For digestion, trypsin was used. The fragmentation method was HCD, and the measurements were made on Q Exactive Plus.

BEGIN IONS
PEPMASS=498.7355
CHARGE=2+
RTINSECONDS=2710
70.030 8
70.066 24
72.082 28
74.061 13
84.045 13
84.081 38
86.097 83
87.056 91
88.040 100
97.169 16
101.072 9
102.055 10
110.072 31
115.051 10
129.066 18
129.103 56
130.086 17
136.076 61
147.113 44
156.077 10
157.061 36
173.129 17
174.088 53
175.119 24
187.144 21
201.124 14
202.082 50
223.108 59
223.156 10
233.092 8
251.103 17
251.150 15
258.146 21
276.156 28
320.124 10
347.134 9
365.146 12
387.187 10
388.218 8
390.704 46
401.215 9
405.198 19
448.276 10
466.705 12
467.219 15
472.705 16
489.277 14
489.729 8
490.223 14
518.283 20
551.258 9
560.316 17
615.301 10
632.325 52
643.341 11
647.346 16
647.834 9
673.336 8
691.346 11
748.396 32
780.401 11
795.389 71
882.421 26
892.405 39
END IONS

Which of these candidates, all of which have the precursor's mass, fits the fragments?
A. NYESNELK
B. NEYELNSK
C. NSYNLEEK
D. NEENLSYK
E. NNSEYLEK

Option C: NSYNLEEK.

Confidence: 99%
Ions assigned:
84.045: immonium E-H2O
84.081: immonium K-NH3
86.097: immonium L/I
87.056: a1
102.055: immonium E
129.103: y1-H2O
130.086: y1-NH3
136.076: immonium Y
147.113: y1
174.088: a2
202.082: b2
223.108: internal SY-CO
233.092: internal SY-H2O
251.103: internal SY
258.146: y2-H2O
276.156: y2
347.134: b3-H2O
365.146: b3
387.187: y3-H2O
405.198: y3
489.729: p-H2O^2
490.223: p-NH3^2
518.283: y4
615.301: y5-NH3
632.325: y5
795.389: y6
882.421: y7